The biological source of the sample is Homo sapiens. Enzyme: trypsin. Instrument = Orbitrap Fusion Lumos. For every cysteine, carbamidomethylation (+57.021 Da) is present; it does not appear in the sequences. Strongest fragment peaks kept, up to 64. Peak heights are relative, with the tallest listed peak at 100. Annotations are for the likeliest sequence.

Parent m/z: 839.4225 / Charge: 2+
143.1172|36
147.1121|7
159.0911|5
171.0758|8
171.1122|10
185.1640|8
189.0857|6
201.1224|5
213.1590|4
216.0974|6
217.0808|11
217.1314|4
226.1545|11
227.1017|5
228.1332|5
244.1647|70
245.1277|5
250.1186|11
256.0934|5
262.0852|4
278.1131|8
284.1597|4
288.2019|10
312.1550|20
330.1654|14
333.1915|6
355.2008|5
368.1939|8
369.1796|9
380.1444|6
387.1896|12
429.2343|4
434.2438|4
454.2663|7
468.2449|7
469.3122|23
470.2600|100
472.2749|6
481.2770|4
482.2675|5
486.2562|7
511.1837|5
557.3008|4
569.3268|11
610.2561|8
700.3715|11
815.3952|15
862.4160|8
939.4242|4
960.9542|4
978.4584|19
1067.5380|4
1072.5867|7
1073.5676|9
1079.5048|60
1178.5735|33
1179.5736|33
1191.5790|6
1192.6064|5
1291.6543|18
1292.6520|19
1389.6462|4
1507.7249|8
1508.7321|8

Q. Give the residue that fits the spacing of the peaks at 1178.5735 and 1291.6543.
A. It works out to 113.0808, which fits leucine or isoleucine (L/I) (residue mass 113.0841).

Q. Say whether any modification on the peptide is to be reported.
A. Yes, the peptide bears deamidation on N3.

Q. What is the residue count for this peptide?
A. 15 residues.

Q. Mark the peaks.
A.
ion	m/z
a2	143.1172
y1	147.1121
b2	171.1122
internal-LV-CO	185.1640
internal-N[Deamidated]T-CO	189.0857
internal-VT	201.1224
internal-LV	213.1590
internal-N[Deamidated]T	217.0808
y2-H2O	226.1545
internal-PE	227.1017
y2	244.1647
internal-IN[Deamidated]T-H2O	312.1550
internal-IN[Deamidated]T	330.1654
b4-H2O	369.1796
internal-TYD	380.1444
b4	387.1896
internal-N[Deamidated]TLV	429.2343
y4	470.2600
internal-TYDM	511.1837
y5	569.3268
y6	700.3715
y7	815.3952
y9	1079.5048
y10	1178.5735
y10 M+1	1179.5736
y11	1291.6543
y11 M+1	1292.6520
y13	1507.7249
y13 M+1	1508.7321

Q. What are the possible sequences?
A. GIN[Deamidated]TLVTYDMVPEPK [confident, 98%]

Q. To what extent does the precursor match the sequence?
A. The m/z should be 839.4238 in theory, so the error is -1.6 ppm.

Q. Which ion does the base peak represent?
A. m/z 470.2600: y4, the last 4 residues (PEPK), charge 1+.

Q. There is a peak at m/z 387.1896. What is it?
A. The ion observed at m/z 387.1896 is b4. It represents the first 4 residues (GINT), charge 1+.

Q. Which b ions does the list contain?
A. b2 and b4.